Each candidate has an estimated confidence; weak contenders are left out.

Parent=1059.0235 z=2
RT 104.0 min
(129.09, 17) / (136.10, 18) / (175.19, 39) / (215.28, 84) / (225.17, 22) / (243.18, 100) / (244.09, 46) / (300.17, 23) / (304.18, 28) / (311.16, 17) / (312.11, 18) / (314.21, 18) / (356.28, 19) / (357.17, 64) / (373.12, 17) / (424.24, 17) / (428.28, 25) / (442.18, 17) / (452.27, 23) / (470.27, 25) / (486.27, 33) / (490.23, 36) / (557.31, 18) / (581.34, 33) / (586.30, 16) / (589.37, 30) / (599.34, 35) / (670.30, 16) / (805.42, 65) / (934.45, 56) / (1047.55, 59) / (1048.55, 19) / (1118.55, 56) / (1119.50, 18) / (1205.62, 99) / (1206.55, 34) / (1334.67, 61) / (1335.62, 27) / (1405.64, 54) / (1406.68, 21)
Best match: ELIGGELAESALESEVWER
Reliability: confident, 99%
Other possibilities: none found
PTMs: none | Formula: C92H145N23O34 | Calculated mass: 2116.0324 Da | Cleavages seen: 15 of 18 | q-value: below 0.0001 | Organism: Mycolicibacterium smegmatis | Neutral mass: 2116.032 Da | Stretches of unproven order: E1-L2, S14-E15
Fragment ions: 175.19 y1, 215.28 a2, 225.17 b2-H2O, 243.18 b2, 304.18 y2, 356.28 b3, 442.18 a5, 452.27 b5-H2O, 470.27 b5, 490.23 y3, 581.34 b6-H2O, 589.37 y4, 599.34 b6, 805.42 y6, 934.45 y7, 1047.55 y8, 1048.55 y8 isotope, 1118.55 y9, 1119.50 y9 isotope, 1205.62 y10, 1206.55 y10 isotope, 1334.67 y11, 1335.62 y11 isotope, 1405.64 y12, 1406.68 y12 isotope

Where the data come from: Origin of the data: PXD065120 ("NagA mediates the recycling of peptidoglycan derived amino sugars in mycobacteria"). Biological source: Mycolicibacterium smegmatis. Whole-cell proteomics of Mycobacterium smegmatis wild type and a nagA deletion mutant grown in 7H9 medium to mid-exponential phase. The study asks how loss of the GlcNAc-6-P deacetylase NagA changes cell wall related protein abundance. Sample details: material: whole cells; medium: Middlebrook 7H9; time: mid-exponential phase (OD600 0.8); genotype: nagA deletion mutant. The enzyme used for digestion was trypsin. Spectrometer: Orbitrap Fusion. Expect fragment mass errors of up to 0.5 m/z.